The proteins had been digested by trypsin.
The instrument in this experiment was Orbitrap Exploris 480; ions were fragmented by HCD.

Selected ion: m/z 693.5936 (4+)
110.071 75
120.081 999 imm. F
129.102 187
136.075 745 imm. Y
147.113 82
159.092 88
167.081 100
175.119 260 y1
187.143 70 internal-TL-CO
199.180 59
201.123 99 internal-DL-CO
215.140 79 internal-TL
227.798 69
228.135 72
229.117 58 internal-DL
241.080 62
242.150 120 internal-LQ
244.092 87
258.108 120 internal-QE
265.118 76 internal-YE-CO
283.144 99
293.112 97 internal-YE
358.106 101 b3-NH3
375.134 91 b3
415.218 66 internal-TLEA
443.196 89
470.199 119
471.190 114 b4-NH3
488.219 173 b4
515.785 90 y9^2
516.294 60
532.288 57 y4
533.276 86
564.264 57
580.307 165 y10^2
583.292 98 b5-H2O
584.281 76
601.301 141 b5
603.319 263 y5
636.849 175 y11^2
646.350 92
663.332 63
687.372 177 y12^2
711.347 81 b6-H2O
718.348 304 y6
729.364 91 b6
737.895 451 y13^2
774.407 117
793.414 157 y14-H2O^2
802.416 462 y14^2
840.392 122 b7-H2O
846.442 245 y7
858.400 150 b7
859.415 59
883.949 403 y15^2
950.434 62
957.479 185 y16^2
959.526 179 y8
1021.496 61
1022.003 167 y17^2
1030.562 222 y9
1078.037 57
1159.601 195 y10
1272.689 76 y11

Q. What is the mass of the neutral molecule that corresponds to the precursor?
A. The value is 2770.345 Da, the product of (m/z − 1.00728) and 4.

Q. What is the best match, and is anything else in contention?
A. QMDLLQEFYETTLEALKDAKNDR 99%

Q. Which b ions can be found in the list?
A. b3, b4, b5, b6 and b7.

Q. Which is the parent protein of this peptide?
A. COP9 signalosome complex subunit 2 (Cops2, P61202), residues 124 to 146.

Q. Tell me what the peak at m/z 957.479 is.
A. Assignment for m/z 957.479: y16^2, i.e. the last 16 residues (FYETTLEALKDAKNDR), charge 2+.

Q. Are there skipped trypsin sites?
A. Missed sites: 2, after K17 and K20.